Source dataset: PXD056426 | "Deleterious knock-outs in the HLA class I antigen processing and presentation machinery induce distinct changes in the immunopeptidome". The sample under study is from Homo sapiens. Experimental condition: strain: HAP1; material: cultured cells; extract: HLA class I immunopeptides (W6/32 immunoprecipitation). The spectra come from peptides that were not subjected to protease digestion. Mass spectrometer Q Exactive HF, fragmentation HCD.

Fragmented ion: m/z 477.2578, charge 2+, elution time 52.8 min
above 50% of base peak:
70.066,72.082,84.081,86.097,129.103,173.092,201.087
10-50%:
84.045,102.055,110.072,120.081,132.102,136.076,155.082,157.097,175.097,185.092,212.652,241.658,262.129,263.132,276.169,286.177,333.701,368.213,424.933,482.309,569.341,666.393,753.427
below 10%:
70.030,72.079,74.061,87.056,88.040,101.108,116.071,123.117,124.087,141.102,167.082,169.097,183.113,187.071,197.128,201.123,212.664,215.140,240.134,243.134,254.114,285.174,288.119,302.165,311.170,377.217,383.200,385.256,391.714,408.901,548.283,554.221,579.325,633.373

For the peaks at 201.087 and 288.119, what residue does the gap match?
The step is 87.032; serine (S) has residue mass 87.032 and matches it.

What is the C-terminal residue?
L/I, that is, leucine or isoleucine.

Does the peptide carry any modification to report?
No, none to report.

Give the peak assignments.
ion	m/z
immonium L/I	86.097
immonium P	70.066
a2	173.092
b2	201.087
y1	132.102
y4	482.309
int. SP	185.092
y6(2+)	333.701
immonium E	102.055
y6	666.393
int. SP-CO	157.097
y5	569.341
y7	753.427
y4(2+)	241.658
immonium E-H2O	84.045
y5-H2O(2+)	276.169
y7-H2O(2+)	368.213
y7(2+)	377.217
b3	288.119
int. SP-H2O	167.082
y3	385.256
y5(2+)	285.174

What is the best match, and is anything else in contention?
- AESPSPPRL (prob. 0.99)

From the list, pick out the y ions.
y1, y3, y4, y5, y6 and y7.